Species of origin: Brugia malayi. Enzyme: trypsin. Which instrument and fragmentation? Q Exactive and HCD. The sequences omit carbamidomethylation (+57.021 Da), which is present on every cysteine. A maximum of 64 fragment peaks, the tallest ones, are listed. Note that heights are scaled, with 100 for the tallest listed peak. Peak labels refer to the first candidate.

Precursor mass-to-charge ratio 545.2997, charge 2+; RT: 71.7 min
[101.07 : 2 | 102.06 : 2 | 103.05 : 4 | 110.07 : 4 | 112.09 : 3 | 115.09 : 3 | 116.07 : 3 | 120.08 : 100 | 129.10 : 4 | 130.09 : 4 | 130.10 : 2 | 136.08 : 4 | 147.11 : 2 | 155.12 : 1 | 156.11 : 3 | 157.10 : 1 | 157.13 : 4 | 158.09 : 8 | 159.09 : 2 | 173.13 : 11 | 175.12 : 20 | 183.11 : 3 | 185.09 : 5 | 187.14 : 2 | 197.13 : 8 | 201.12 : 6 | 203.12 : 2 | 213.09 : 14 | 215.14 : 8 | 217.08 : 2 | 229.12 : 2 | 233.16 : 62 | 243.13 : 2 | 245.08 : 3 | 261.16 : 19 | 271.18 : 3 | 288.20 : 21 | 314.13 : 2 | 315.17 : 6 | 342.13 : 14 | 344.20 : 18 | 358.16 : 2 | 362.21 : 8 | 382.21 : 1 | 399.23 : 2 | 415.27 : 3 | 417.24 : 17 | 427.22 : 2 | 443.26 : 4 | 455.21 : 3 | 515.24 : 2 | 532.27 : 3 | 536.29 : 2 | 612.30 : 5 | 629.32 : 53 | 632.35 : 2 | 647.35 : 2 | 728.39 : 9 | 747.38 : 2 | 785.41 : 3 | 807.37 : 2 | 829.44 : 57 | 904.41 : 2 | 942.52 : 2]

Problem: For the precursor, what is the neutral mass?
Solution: 1088.585 Da, i.e. (m/z − 1.00728) × 2.

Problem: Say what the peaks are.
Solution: y1 +R at 175.12, y2 +L at 288.20, y3 +E at 417.24, y4 +D at 532.27, y5 +P at 629.32, y5++ at 315.17, y6 +V at 728.39, y7 +T at 829.44, y8 +I at 942.52, b2 +FI at 261.16, b3 +T at 362.21, y1-NH3 at 158.09, y2-NH3 at 271.18, y3-H2O at 399.23, y4-NH3 at 515.24, y5-NH3 at 612.30, b3-H2O at 344.20, b4-H2O at 443.26, a2 at 233.16, precursor-H2O++ at 536.29, int(TV-CO) at 173.13, int(TV-H2O) at 183.11, int(PD-CO) at 185.09, int(IT-CO) at 187.14, int(VP) at 197.13, int(TV) at 201.12, int(PD) at 213.09, int(IT) at 215.14, int(DE-CO) at 217.08, int(EL) at 243.13, int(DE) at 245.08, int(PDE) at 342.13, int(DEL) at 358.16, int(PDEL) at 455.21, immonium E at 102.06, immonium R-NH3 at 112.09, immonium F at 120.08

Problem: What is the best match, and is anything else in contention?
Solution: FITVPDELR - firm, 99%

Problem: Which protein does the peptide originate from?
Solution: Fatty acid synthase (Bm2014, A0A4E9F532), residues 375 to 383.

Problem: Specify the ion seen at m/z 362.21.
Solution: The peak at m/z 362.21 is the ion b3, which here means the first 3 residues (FIT), charge 1+.

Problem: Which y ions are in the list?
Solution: y1, y2, y3, y4, y5, y6, y7 and y8.

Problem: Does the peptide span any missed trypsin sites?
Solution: No missed cleavages.